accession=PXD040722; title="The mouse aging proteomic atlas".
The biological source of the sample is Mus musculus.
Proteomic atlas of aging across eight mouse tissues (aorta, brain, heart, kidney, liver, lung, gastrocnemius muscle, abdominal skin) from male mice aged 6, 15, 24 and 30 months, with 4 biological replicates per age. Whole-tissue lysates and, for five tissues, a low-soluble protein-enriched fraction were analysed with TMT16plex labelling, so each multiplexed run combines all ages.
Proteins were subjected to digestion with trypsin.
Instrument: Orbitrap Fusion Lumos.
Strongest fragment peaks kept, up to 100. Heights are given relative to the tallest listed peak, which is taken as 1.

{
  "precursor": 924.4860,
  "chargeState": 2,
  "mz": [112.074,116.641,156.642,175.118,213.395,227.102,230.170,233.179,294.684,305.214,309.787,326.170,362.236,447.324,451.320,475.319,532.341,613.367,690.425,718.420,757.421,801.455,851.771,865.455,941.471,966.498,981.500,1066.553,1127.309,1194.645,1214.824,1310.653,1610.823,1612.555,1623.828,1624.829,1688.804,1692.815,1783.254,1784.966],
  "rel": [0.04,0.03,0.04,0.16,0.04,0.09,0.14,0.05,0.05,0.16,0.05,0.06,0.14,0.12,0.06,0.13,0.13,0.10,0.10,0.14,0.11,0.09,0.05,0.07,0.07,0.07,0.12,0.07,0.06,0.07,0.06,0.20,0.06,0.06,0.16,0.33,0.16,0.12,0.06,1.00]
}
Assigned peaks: y1 (175.118), y5 (613.367), y7 (757.421), b1 (362.236), b2 (475.319), b3 (532.341), b4 (718.420), b5 (865.455), y10-CH4SO (1066.553), b5-CH4SO (801.455), a2 (447.324), a4 (690.425), int PEV (326.170), whole tag (305.214)
Peptide call: [TMTpro]-GIGWM[Oxidation]PEGSPEVLR (99%)
Modified residues: a TMTpro tag on the N-terminus and oxidation on M5; Calculated mass: 1846.9572 Da; Species: Mus musculus